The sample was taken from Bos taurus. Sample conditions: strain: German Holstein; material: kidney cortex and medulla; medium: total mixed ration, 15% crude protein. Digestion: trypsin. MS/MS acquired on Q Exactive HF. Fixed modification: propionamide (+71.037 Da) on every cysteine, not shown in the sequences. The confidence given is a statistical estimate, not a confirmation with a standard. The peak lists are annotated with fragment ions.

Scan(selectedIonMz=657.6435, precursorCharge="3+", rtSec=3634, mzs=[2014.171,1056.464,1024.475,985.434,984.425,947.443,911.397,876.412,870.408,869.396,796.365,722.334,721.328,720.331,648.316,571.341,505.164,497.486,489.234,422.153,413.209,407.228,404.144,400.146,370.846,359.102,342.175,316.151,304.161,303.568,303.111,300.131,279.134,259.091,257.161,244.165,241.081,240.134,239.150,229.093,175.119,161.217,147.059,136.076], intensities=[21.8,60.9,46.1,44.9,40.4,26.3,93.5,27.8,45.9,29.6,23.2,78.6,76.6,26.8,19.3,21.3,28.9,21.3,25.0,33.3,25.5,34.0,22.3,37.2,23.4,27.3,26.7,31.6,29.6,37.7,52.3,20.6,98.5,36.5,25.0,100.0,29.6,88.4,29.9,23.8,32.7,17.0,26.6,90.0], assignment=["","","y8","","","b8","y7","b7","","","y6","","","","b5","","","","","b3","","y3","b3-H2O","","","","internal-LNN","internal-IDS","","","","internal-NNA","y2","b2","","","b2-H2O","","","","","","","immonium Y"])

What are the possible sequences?
1) EEYILNNAIDSCQKPY, very strong, 99%

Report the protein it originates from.
3-hydroxyisobutyryl-CoA hydrolase, mitochondrial (HIBCH, Q2HJ73), residues 120 to 135.

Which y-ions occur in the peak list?
y2, y3, y6, y7 and y8.